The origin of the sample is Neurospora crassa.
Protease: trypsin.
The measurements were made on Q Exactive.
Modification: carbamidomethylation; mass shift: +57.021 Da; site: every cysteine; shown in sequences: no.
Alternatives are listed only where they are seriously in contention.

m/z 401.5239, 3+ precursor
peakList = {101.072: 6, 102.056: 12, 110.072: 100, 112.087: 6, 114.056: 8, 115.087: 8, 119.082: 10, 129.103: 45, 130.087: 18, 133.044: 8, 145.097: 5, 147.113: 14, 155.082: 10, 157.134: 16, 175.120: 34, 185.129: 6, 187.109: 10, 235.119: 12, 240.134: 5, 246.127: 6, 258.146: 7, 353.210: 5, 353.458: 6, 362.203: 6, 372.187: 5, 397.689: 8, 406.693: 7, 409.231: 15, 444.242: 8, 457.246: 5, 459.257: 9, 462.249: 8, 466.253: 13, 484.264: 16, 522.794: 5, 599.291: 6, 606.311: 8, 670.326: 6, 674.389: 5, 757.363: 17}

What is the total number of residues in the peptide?
It contains 11 residues.

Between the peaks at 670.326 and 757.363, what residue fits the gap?
Here the gap is 87.037, a match for serine (S) with its residue mass of 87.032.

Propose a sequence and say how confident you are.
LATCSADHTAR (0.99)

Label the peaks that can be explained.
110.072 = H immonium, 112.087 = R-NH3 immonium, 133.044 = C(cam) immonium, 157.134 = a2, 175.120 = y1, 185.129 = b2, 466.253 = y4-H2O, 484.264 = y4, 599.291 = y5, 670.326 = y6, 757.363 = y7

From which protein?
WD-repeat protein pop3 (NCU04281, Q1K788), residues 222 to 232.

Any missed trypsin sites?
The peptide contains none.